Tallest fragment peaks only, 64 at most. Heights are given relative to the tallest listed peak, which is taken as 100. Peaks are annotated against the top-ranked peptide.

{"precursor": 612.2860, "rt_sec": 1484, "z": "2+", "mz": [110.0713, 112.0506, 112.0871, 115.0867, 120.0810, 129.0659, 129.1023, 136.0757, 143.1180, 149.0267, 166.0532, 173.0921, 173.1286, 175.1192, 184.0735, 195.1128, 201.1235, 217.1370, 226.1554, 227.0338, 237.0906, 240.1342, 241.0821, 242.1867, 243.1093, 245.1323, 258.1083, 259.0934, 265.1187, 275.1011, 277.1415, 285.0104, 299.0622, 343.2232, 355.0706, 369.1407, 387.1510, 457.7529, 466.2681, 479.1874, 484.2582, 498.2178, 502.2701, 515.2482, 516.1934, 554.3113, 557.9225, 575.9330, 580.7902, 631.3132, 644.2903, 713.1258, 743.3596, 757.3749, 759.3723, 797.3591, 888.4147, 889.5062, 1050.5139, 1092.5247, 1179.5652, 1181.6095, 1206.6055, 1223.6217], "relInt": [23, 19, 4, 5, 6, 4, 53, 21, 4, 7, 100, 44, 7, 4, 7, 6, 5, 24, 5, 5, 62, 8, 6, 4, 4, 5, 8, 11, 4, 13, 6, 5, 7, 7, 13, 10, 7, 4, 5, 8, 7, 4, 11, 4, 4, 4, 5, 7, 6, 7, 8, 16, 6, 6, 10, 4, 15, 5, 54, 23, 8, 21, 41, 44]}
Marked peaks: y1 +M[+15.9949] (166.0532); y2 +A (237.0906); y9 (1092.5247); b2 +ML (245.1323); b4 +KE (502.2701); b5 +E (631.3132); b6 +Q (759.3723); b7 +E (888.4147); y2-CH4SO (173.0921); b4-H2O (484.2582); a2 (217.1370); int. EEQ-H2O (369.1407); int. EEQ (387.1510); int. KEEQ (515.2482); int. EEQE (516.1934)
Best hit: MLKEEQEVAM[+15.9949]
Probability: 0.99
Modifications: oxidation on M10
Error: +0.1 ppm
Share of listed intensity explained: 38%
Protein: Interferon-induced transmembrane protein 2 (IFITM2, Q01629)
Protein positions: 21-30
Protein's organism: Homo sapiens
Residues whose order the peaks leave open: K3-E4

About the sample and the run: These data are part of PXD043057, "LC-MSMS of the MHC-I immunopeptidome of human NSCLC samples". Taxon: Homo sapiens. Conditions of this sample: material: lung tumor tissue; clinical group: non-small cell lung carcinoma; extract: MHC class I immunoprecipitation (W6/32), eluted peptides. No protease digestion was performed before the peptides were measured. Spectrometer: orbitrap.